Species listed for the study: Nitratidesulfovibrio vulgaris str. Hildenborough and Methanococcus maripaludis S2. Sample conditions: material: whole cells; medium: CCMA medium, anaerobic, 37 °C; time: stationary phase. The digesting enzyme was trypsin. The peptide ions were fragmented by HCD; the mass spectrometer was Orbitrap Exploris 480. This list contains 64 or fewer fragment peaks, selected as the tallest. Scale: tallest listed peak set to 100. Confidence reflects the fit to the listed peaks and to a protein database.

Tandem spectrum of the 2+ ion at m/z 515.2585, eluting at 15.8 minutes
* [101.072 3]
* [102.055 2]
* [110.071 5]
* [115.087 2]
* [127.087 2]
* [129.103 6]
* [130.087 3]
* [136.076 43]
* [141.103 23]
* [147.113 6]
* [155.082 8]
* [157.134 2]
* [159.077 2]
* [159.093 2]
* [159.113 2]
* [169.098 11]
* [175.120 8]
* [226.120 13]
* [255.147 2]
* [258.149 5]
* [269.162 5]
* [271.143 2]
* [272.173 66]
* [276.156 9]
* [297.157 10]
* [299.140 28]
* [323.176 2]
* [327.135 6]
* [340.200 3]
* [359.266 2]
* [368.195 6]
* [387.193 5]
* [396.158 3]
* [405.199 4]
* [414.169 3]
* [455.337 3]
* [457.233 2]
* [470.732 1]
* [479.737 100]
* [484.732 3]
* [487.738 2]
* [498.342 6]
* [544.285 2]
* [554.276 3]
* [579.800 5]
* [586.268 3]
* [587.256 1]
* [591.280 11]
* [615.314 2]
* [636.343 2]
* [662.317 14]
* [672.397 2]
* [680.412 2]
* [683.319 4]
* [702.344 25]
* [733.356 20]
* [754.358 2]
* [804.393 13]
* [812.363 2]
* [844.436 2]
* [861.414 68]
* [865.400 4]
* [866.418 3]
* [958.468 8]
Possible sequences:
1. APGAAAWEEK (0.99)
Mods: none | Chemical formula: C46H68N12O15 | Calculated monoisotopic mass: 1028.4927 Da | Precursor error: +9.4 ppm | Backbone bonds with an ion: 9 of 9 | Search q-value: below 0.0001 | Source protein: Formate dehydrogenase, alpha subunit, selenocysteine-containing (fdnG-2, Q728X0)
What each peak is:
| m/z | ion |
|---|---|
| 479.737 | y9++ |
| 861.414 | y8 |
| 141.103 | a2 |
| 733.356 | y6 |
| 662.317 | y5 |
| 226.120 | b3 |
| 804.393 | y7 |
| 169.098 | b2 |
| 591.280 | y4 |
| 297.157 | b4 |
| 276.156 | y2 |
| 958.468 | y9 |
| 155.082 | int(PG) |
| 129.103 | y1-H2O |
| 147.113 | y1 |
| 368.195 | b5 |
| 258.149 | y2-H2O |
| 269.162 | a4 |
| 387.193 | y3-H2O |
| 405.199 | y3 |
| 554.276 | int(PGAAAW) |
| 340.200 | a5 |
| 130.087 | y1-NH3 |
| 127.087 | int(PG-CO) |
| 102.055 | immonium E |
| 159.093 | immonium W |
| 754.358 | b8 |
| 271.143 | int(GAAA) |
| 470.732 | y9-H2O++ |